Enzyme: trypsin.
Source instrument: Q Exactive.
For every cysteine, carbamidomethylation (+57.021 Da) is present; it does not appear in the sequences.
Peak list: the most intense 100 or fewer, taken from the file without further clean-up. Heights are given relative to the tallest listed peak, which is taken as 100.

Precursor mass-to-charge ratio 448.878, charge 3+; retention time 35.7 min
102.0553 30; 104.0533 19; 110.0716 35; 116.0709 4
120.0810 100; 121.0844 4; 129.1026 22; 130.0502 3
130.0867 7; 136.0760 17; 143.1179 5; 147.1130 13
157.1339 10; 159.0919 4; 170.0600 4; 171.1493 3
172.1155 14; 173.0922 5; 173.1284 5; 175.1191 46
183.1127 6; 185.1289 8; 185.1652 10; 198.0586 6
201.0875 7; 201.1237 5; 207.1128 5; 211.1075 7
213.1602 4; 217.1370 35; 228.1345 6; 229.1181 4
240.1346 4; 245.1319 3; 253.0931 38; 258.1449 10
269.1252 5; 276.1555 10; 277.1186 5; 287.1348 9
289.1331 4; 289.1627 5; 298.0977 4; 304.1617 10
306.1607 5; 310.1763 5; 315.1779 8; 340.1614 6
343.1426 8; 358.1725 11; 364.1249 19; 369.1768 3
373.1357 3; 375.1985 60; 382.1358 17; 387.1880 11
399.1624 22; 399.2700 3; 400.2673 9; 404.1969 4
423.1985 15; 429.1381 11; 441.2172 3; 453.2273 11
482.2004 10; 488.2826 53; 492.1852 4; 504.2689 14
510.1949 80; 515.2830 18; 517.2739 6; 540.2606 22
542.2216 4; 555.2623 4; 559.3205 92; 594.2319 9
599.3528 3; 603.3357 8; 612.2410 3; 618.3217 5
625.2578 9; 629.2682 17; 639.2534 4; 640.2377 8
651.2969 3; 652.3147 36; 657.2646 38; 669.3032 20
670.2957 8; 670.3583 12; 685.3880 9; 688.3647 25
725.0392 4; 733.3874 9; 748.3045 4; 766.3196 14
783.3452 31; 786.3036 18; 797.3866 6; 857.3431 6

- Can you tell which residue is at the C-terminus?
  Arginine, R.

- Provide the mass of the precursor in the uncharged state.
  Taking the proton mass 1.00728 off the m/z and then multiplying by 3 gives 1343.612 Da.

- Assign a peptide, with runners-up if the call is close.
  HDEQFEALAER (prob. 99%)

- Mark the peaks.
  {"120.0810": "Imm-F", "559.3205": "y5", "510.1949": "b4", "375.1985": "y3", "488.2826": "y4", "175.1191": "y1", "657.2646": "b5", "253.0931": "b2", "110.0716": "Imm-H", "102.0553": "Imm-E", "688.3647": "y6", "364.1249": "b3-H2O", "786.3036": "b6", "629.2682": "a5", "382.1358": "b3", "670.3583": "y6-H2O", "358.1725": "y3-NH3", "157.1339": "AL-CO internal", "482.2004": "a4", "304.1617": "y2", "287.1348": "y2-NH3", "185.1289": "AL internal", "640.2377": "b5-NH3", "201.0875": "EA internal", "857.3431": "b7", "173.0922": "EA-CO internal", "277.1186": "FE internal", "121.0844": "Imm-F 13C", "492.1852": "b4-H2O", "639.2534": "b5-H2O", "373.1357": "DEQ internal"}

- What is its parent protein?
  Helix-turn-helix domain-containing protein (FUT82_01315, A0AAE6IRB6, Treponema phagedenis), residues 105 to 115.

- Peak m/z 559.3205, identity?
  It is y5 at m/z 559.3205: the last 5 residues (ALAER), charge 1+.

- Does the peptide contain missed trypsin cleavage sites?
  No site was missed.